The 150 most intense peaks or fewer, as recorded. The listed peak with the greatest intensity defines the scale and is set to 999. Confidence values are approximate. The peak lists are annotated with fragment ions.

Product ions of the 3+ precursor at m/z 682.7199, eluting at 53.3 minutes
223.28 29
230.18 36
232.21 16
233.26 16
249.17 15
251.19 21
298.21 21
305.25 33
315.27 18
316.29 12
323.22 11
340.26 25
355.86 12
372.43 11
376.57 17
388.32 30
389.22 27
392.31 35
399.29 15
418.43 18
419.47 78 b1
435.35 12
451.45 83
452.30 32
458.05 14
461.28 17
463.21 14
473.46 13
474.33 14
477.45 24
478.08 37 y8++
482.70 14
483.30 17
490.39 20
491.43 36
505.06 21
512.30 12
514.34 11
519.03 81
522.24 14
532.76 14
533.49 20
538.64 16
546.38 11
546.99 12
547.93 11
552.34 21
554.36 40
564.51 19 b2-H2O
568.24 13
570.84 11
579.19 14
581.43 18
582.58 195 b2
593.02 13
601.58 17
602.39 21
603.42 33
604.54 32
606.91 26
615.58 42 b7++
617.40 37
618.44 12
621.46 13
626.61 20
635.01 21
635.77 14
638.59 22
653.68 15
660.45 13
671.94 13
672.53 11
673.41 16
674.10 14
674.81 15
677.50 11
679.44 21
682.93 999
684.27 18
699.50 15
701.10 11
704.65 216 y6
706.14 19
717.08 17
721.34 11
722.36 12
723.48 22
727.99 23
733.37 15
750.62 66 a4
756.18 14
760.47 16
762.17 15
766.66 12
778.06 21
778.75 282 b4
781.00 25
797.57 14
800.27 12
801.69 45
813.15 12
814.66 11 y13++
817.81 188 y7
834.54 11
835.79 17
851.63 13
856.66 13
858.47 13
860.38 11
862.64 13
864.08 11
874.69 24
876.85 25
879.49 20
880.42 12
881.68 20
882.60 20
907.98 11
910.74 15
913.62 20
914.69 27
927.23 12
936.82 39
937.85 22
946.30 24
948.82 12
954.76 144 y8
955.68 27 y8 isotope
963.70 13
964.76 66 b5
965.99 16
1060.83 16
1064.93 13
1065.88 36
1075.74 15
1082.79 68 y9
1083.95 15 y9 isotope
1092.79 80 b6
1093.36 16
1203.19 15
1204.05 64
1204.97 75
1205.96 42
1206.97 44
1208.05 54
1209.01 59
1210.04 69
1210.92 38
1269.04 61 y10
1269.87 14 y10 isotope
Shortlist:
1) [TMTpro]-NYPVWQHITLTTLR	99%
PTMs: a TMTpro tag on the N-terminus | Elemental formula: C89[13C]7H149N23[15N]2O24 | Precursor error: -0.2 ppm | Share of listed intensity explained: 30% | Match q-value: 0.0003 | From protein: Leucine--tRNA ligase, cytoplasmic (Lars1, Q8BMJ2) | Position in protein: 945-958 | Protein's organism: Mus musculus

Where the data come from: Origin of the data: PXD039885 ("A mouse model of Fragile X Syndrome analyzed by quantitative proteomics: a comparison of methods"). Origin (species): Mus musculus. Recorded for this sample: material: cerebellum; tmt mix: wild type and Fmr1 knockout. The proteins were cleaved with trypsin. Fragmentation was carried out by HCD, with Orbitrap Eclipse as the instrument. Fragments were measured at unit resolution, so match them within 0.5 m/z.